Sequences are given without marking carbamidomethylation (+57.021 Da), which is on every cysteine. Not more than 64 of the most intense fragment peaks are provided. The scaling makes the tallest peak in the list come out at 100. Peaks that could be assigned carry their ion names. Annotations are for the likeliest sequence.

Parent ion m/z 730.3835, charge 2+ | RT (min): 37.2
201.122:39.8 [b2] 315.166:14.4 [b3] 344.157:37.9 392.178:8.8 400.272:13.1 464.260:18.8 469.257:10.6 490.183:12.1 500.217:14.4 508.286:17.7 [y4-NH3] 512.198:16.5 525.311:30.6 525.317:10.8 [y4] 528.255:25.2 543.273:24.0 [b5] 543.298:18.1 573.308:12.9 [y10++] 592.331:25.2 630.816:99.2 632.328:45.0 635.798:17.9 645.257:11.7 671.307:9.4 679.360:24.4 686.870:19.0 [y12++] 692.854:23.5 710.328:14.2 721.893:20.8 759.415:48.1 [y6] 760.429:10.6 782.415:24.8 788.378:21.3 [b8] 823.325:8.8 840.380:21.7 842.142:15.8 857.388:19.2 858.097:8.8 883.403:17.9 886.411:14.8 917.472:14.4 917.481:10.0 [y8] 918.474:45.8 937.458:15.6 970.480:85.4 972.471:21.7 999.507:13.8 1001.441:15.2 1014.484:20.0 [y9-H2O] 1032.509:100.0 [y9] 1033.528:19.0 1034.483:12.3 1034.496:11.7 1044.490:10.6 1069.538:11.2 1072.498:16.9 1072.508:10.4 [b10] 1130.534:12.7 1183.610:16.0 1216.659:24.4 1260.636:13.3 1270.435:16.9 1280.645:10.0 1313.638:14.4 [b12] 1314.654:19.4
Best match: SLNIDSASFHQIK
Certainty: 0.99
Lower-ranked matches: none
Modified residues: none
Theoretical neutral mass: 1458.7467 Da
Precursor mass error: +3.9 ppm
Explained intensity: 26%
Bonds covered: 10 of 12
Protein match: L-erythro-3,5-diaminohexanoate dehydrogenase N-terminal domain-containing protein (NEF87_002591, A0ABY6HUP6)
Position in protein: 44-56
Observed mass: 1458.752 Da

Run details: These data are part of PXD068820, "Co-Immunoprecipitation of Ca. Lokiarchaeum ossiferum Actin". The sample under study is from Candidatus Lokiarchaeum ossiferum. Experimental condition: material: formaldehyde-crosslinked cell lysate; treatment: anti-Lokiactin antibody pull-down; extract: immunoprecipitation, on-bead digest. The digesting enzyme was trypsin. Source instrument: timsTOF HT.